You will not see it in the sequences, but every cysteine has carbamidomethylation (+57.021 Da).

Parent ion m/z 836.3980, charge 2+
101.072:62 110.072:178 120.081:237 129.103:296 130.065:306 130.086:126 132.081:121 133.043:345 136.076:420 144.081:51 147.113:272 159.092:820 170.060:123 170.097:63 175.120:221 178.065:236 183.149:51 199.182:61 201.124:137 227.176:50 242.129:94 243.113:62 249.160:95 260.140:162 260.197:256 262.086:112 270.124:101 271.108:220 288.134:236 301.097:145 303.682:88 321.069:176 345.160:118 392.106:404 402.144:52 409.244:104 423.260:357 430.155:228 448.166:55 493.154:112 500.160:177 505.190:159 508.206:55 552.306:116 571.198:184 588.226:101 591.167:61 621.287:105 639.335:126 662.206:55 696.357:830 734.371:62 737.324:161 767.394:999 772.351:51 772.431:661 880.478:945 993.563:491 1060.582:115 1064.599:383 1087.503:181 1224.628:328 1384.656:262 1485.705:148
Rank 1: WTCCAILAGSEYLK
Match probability: 0.50
Also possible: WTCCALLAGSEYLK [0.50]
Observed mass: 1670.781 Da
Peak annotations for the leading candidate:
- 129.103: y1-H2O
- 130.086: y1-NH3
- 133.043: imm(C(cam))
- 136.076: imm(Y)
- 147.113: y1
- 159.092: imm(W)
- 199.182: int IL-CO
- 227.176: int IL
- 260.140: a2
- 260.197: y2
- 262.086: int TC
- 270.124: b2-H2O
- 288.134: b2
- 321.069: int CC
- 345.160: int CAI
- 392.106: int CCA
- 423.260: y3
- 430.155: b3-H2O
- 448.166: b3
- 493.154: int TCCA
- 505.190: int CCAI
- 552.306: y4
- 639.335: y5
- 696.357: y6
- 767.394: y7
- 880.478: y8
- 993.563: y9
- 1064.599: y10
- 1224.628: y11
- 1384.656: y12
- 1485.705: y13

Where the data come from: Sample conditions: material: SDS-PAGE gel band of immunoprecipitate; treatment: immunoprecipitation with monoclonal antibody; extract: antibody pull-down, in-gel digest. The protease here was trypsin. Fragmentation mode: HCD.